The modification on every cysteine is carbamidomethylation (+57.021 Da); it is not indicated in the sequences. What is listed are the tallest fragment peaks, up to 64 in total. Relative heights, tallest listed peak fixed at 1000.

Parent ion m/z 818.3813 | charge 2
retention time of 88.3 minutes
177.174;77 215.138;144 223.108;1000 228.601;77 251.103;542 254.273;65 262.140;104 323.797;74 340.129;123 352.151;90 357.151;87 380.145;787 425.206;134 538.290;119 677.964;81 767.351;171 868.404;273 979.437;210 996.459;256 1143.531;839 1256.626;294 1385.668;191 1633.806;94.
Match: SYEIFQTNDLYDK
Conf.: secure
Formula: C74H106N16O26; Theoretical neutral mass: 1634.7464 Da; Backbone bonds with an ion: 9 of 12; Source protein: Calponin-homology (CH) domain-containing protein (RvY_07563, A0A1D1VC31); Precursor neutral mass: 1634.748 Da; Order taken from the database: S1-Y2, N8-D9, D12-K13
Annotated peaks:
177.174;77(none) 215.138;144(none) 223.108;1000(a2) 228.601;77(none) 251.103;542(b2) 254.273;65(none) 262.140;104(y2) 323.797;74(none) 340.129;123(none) 352.151;90(a3) 357.151;87(none) 380.145;787(b3) 425.206;134(y3) 538.290;119(y4) 677.964;81(none) 767.351;171(y6) 868.404;273(y7) 979.437;210(y8-NH3) 996.459;256(y8) 1143.531;839(y9) 1256.626;294(y10) 1385.668;191(y11) 1633.806;94(none).

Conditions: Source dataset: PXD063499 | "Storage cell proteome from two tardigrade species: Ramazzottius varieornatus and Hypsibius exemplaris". Organisms in this study: Ramazzottius varieornatus and Hypsibius exemplaris. Two tardigrade species with different desiccation tolerance were compared by proteomics of their isolated storage cells, aiming to identify protein differences that could explain the tolerance disparity. Storage cells were isolated from starved adult animals of each species. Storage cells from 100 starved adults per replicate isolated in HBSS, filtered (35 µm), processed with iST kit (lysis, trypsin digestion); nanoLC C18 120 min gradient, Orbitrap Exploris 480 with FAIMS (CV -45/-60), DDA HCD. Protease: trypsin. Precursors were fragmented using HCD; instrument: Orbitrap Exploris 480.